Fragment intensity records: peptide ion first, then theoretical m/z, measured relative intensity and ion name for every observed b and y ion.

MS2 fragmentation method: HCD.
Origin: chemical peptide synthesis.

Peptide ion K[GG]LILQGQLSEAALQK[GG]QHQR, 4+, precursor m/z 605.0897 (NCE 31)
* 175.12:60 (y1)
* 291.70:30 (b4^2)
* 303.18:70 (y2)
* 355.73:40 (b5^2)
* 356.23:120 (b2)
* 384.24:50 (b6^2)
* 440.24:70 (y3)
* 448.27:50 (b7^2)
* 469.31:210 (b3)
* 469.75:40 (y6^2)
* 504.81:30 (b8^2)
* 526.29:130 (y7^2)
* 561.81:170 (y8^2)
* 568.30:70 (y4)
* 582.40:180 (b4)
* 597.33:310 (y9^2)
* 661.85:250 (y10^2)
* 705.37:1000 (y11^2)
* 710.46:140 (b5)
* 761.91:460 (y12^2)
* 767.48:90 (b6)
* 810.43:100 (y5)
* 825.94:50 (y13^2)
* 854.45:170 (y14^2)
* 895.54:230 (b7)
* 938.49:110 (y6)
* 1051.58:40 (y7)
* 1122.61:30 (y8)

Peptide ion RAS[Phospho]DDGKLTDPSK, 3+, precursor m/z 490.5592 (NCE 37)
* 147.11:300 (y1)
* 228.15:140 (b2)
* 234.14:350 (y2)
* 331.20:1000 (y3)
* 394.73:10 (y7^2)
* 423.24:30 (y8^2)
* 446.22:80 (y4)
* 462.20:20 (b8^2)
* 480.75:20 (y9^2)
* 510.17:70 (b4)
* 547.27:190 (y5)
* 570.24:50 (b10^2)
* 625.20:90 (b5)
* 660.36:230 (y6)
* 682.22:80 (b6)
* 810.31:30 (b7)

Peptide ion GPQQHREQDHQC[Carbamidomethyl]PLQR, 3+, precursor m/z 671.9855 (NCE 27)
* 175.12:170 (y1)
* 257.16:90 (y4^2)
* 469.73:530 (y7^2)
* 513.31:330 (y4)
* 527.25:120 (y8^2)
* 538.75:650 (b9^2)
* 607.28:490 (b10^2)
* 671.31:1000 (b11^2)
* 673.35:330 (y5)
* 733.85:210 (y11^2)
* 751.32:280 (b12^2)
* 801.40:370 (y6)
* 802.38:290 (y12^2)
* 833.40:90 (b7)
* 866.41:360 (y13^2)
* 920.42:260 (b15^2)
* 930.44:190 (y14^2)
* 938.46:370 (y7)
* 1076.49:340 (b9)
* 1213.55:110 (b10)

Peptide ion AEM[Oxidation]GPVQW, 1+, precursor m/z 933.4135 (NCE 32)
* 333.16:870 (y2)
* 348.12:500 (b3)
* 405.14:510 (b4)
* 502.20:170 (b5)
* 529.28:780 (y4)
* 586.30:620 (y5)
* 601.27:1000 (b6)
* 729.32:470 (b7)
* 733.33:350 (y6)

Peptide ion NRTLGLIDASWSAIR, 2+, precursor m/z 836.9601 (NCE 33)
* 175.12:556 (y1)
* 271.15:111 (b2)
* 790.42:1000 (y7)
* 883.50:778 (b8)
* 905.45:222 (y8)
* 1018.53:222 (y9)
* 1188.64:222 (y11)
* 1385.72:222 (b13)
* 1402.77:222 (y13)

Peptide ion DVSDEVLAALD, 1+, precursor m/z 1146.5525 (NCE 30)
* 215.10:240 (b2)
* 302.13:190 (b3)
* 417.16:230 (b4)
* 546.20:1000 (b5)
* 645.27:910 (b6)
* 758.36:500 (b7)
* 829.39:550 (b8)
* 900.43:340 (b9)

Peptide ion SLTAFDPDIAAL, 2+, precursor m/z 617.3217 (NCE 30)
* 132.10:1000 (y1)
* 201.12:620 (b2)
* 203.14:930 (y2)
* 274.18:90 (y3)
* 302.17:310 (b3)
* 373.21:170 (b4)
* 599.34:160 (y6)
* 635.30:240 (b6)
* 847.38:460 (b8)
* 960.47:220 (b9)
* 1031.50:190 (b10)

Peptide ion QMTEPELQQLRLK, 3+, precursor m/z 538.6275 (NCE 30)
* 147.11:80 (y1)
* 260.11:40 (b2)
* 260.20:20 (y2)
* 393.25:20 (y6^2)
* 416.30:40 (y3)
* 449.80:100 (y7^2)
* 514.32:20 (y8^2)
* 529.38:70 (y4)
* 562.84:1000 (y9^2)
* 627.36:60 (y10^2)
* 657.44:150 (y5)
* 677.89:210 (y11^2)
* 716.29:20 (b6)
* 734.38:10 (b12^2)
* 743.41:40 (y12^2)
* 785.50:120 (y6)
* 898.58:70 (y7)
* 1027.63:20 (y8)
* 1124.68:40 (y9)

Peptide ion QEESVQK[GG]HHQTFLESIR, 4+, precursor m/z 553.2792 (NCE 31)
* 175.12:170 (y1)
* 258.11:30 (b2)
* 288.20:50 (y2)
* 309.18:30 (y5^2)
* 375.24:560 (y3)
* 406.53:40 (b9^3)
* 504.28:1000 (y4)
* 565.80:120 (y9^2)
* 579.64:70 (y13^3)
* 608.66:230 (y14^3)
* 617.36:610 (y5)
* 634.33:140 (y10^2)
* 651.67:170 (y15^3)
* 694.68:50 (y16^3)
* 755.40:140 (y11^2)
* 764.43:220 (y6)
* 819.43:80 (y12^2)
* 865.48:140 (y7)
* 912.48:40 (y14^2)
* 993.54:30 (y8)

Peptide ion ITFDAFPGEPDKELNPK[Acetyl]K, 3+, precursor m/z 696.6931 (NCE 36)
* 147.11:190 (y1)
* 215.14:350 (b2)
* 317.22:230 (y2)
* 414.27:830 (y3)
* 528.31:220 (y4)
* 555.81:170 (y9^2)
* 641.40:130 (y5)
* 648.84:90 (y11^2)
* 697.37:1000 (y12^2)
* 770.44:140 (y6)
* 770.90:150 (y13^2)
* 898.54:170 (y7)
* 1110.62:580 (y9)
* 1296.68:40 (y11)
* 1393.73:350 (y12)

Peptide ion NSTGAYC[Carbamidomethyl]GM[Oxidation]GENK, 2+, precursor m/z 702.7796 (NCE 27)
* 147.11:60 (y1)
* 202.08:410 (b2)
* 261.16:180 (y2)
* 303.13:80 (b3)
* 360.15:50 (b4)
* 390.20:30 (y3)
* 406.16:20 (y7^2)
* 431.19:140 (b5)
* 447.22:160 (y4)
* 487.69:120 (y8^2)
* 523.21:50 (y9^2)
* 551.72:60 (y10^2)
* 594.26:120 (y5)
* 602.24:460 (y11^2)
* 645.76:80 (y12^2)
* 651.28:410 (y6)
* 754.28:30 (b7)
* 811.31:660 (y7)
* 958.34:20 (b9)
* 974.37:860 (y8)
* 1045.41:260 (y9)
* 1102.43:1000 (y10)
* 1144.40:20 (b11)
* 1203.48:440 (y11)
* 1258.45:20 (b12)

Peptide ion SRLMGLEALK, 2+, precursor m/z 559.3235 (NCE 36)
* 147.11:530 (y1)
* 244.14:50 (b2)
* 260.20:220 (y2)
* 315.69:90 (y6^2)
* 329.69:30 (b6^2)
* 331.23:120 (y3)
* 357.22:10 (b3)
* 394.21:70 (b7^2)
* 429.73:20 (b8^2)
* 460.28:50 (y4)
* 488.26:40 (b4)
* 545.29:120 (b5)
* 630.38:130 (y6)
* 658.37:300 (b6)
* 761.42:40 (y7)
* 787.41:1000 (b7)
* 858.45:880 (b8)
* 874.51:50 (y8)
* 971.53:240 (b9)